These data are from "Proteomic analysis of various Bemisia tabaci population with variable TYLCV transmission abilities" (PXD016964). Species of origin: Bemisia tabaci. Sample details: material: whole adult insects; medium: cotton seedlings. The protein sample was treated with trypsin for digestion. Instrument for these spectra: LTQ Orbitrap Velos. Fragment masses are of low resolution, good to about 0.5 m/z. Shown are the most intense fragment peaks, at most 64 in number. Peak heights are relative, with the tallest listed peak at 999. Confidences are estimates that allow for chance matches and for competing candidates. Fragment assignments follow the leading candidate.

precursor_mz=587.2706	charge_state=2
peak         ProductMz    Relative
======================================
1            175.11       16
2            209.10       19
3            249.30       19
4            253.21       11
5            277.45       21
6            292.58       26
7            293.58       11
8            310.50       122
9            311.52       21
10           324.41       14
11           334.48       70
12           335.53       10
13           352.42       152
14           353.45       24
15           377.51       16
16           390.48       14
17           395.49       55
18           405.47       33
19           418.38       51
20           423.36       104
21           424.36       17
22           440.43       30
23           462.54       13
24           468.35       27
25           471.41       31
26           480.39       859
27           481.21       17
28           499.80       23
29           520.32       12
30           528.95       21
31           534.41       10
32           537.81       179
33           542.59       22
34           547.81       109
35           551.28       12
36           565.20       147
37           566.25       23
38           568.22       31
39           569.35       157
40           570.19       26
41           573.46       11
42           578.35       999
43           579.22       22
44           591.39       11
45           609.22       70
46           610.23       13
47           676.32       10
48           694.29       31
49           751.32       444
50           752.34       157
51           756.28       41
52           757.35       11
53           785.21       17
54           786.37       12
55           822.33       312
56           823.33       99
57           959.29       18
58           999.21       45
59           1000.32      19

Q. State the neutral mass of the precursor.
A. Using (m/z − 1.00728) × 2, the mass is 1172.527 Da.

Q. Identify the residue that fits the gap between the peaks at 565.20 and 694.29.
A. The gap amounts to 129.09; the matching residue is glutamate (E) at residue mass 129.04.

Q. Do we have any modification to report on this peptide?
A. Nope.

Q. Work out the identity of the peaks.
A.
mz,ion
578.35,precursor-H2O++
480.39,y9++ or b5
751.32,y7
822.33,y8
537.81,y10++
752.34,y7 isotope
352.42,b3
565.20,y5
423.36,b4
823.33,y8 isotope
609.22,b6
418.38,y4
999.21,b10
756.28,b7
694.29,y6
353.45,b3 isotope
566.25,y5 isotope
1000.32,b10 isotope
424.36,b4 isotope
610.23,b6 isotope
757.35,b7 isotope

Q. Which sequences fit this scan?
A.
#1 VDHAGEFGADR | confident

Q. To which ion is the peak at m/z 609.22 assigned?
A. m/z 609.22, ion b6, the first 6 residues (VDHAGE), charge 1+.